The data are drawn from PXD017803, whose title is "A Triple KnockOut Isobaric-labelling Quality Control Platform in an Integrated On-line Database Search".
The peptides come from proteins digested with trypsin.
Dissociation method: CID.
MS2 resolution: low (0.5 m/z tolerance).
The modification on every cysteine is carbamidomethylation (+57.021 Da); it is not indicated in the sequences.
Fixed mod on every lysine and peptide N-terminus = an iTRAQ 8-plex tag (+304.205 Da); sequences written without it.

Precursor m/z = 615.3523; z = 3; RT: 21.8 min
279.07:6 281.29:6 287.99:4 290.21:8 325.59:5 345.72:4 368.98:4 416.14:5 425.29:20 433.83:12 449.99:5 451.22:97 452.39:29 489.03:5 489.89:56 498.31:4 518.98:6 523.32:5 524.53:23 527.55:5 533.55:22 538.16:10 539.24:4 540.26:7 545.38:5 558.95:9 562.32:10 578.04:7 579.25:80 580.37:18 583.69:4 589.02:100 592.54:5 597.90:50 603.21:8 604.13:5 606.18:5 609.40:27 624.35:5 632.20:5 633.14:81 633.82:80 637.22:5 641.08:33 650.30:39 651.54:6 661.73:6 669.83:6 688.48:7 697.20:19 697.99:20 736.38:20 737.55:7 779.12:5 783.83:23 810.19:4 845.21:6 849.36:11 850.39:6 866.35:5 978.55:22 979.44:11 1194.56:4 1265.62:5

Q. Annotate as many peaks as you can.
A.
| m/z | ion |
|---|---|
| 451.22 | y1 |
| 579.25 | y2 |
| 290.21 | y2^2+ |
| 650.30 | y3 |
| 325.59 | y3^2+ |
| 866.35 | y5 |
| 433.83 | y5^2+ |
| 498.31 | y6^2+ |
| 637.22 | b3 |
| 736.38 | b4 |
| 849.36 | b5 |
| 978.55 | b6 |
| 489.89 | b6^2+ |
| 533.55 | b7^2+ |
| 1194.56 | b8 |
| 597.90 | b8^2+ |
| 1265.62 | b9 |
| 633.82 | b9^2+ |
| 524.53 | b7-H2O^2+ |
| 589.02 | b8-H2O^2+ |
| 562.32 | y2-NH3 or b2-H2O |
| 697.20 | b10^2+ or y10^2+ |
| 452.39 | y1 M+1 |
| 737.55 | b4 M+1 |
| 850.39 | b5 M+1 |
| 979.44 | b6 M+1 |

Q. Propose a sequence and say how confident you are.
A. FQGVLESEAQK 0.99

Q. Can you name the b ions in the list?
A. b3, b4, b5, b6, b7, b8 and b9.

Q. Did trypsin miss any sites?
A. The peptide contains none.

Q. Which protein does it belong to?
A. DNA-directed RNA polymerase III subunit RPC6 (RPC34, P32910), residues 72 to 82.